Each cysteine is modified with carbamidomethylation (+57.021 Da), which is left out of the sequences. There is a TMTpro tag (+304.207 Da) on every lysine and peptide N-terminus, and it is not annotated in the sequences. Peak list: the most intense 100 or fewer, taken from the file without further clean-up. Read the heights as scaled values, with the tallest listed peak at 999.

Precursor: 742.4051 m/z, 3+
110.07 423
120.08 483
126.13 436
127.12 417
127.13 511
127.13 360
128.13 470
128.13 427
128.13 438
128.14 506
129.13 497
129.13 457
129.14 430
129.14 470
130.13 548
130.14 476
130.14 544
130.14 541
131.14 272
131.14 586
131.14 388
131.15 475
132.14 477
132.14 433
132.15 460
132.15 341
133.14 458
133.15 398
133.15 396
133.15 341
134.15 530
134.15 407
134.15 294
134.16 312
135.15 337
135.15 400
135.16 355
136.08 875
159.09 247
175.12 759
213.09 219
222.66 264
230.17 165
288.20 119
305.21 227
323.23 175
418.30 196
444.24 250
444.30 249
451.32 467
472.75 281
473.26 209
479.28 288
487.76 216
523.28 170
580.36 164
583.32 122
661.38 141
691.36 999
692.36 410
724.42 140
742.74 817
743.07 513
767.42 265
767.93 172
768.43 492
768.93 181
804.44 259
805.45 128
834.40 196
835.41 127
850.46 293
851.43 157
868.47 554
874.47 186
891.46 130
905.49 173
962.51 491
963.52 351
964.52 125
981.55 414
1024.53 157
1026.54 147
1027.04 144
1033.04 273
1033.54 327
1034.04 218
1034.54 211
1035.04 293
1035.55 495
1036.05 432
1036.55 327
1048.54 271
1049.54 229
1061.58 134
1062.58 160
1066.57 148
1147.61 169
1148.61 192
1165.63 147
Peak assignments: 691.36 b4, 136.08 immonium Y, 175.12 y1, 131.14 tag reporter, 130.13 tag reporter, 130.14 tag reporter, 130.14 tag reporter, 134.15 tag reporter, 127.13 tag reporter, 128.14 tag reporter, 129.13 tag reporter, 962.51 b7, 132.14 tag reporter, 130.14 tag reporter, 131.15 tag reporter, 129.14 tag reporter, 128.13 tag reporter, 132.15 tag reporter, 133.14 tag reporter, 129.13 tag reporter, 128.13 tag reporter, 126.13 tag reporter, 132.14 tag reporter, 129.14 tag reporter, 128.13 tag reporter, 127.12 tag reporter, 692.36 b4 iso1, 134.15 tag reporter, 135.15 tag reporter, 133.15 tag reporter, 133.15 tag reporter, 131.14 tag reporter, 127.13 tag reporter, 135.16 tag reporter, 963.52 b7 iso1, 132.15 tag reporter, 133.15 tag reporter, 135.15 tag reporter, 134.16 tag reporter, 134.15 tag reporter, 479.28 b2, 131.14 tag reporter, 1048.54 y8-17, 222.66 y3^2, 804.44 b5, 444.30 y3, 1049.54 y8-17 iso1, 305.21 whole tag, 834.40 y6-17, 1148.61 y9-17 iso1, 905.49 b6, 1147.61 y9-17, 1062.58 b8 iso1, 851.43 y6, 1061.58 b8, 805.45 b5 iso1, 835.41 y6-17 iso1, 964.52 b7 iso2
Candidate: SSPDLTGVVTIYEDLRR (confidence 0.99)
Molecular formula: C91[13C]7H162N24[15N]2O32
Mass error: -4.0 ppm
Explained intensity: 66%
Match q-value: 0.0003
Source protein: Target of Myb1 membrane trafficking protein (TOM1, O60784)
Location: 130-146
Precursor neutral mass: 2224.193 Da

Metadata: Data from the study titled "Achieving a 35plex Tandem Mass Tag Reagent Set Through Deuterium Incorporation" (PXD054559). Biological source: Homo sapiens. Experimental condition: material: cells. Proteins were digested with trypsin. Peptides were fragmented with HCD.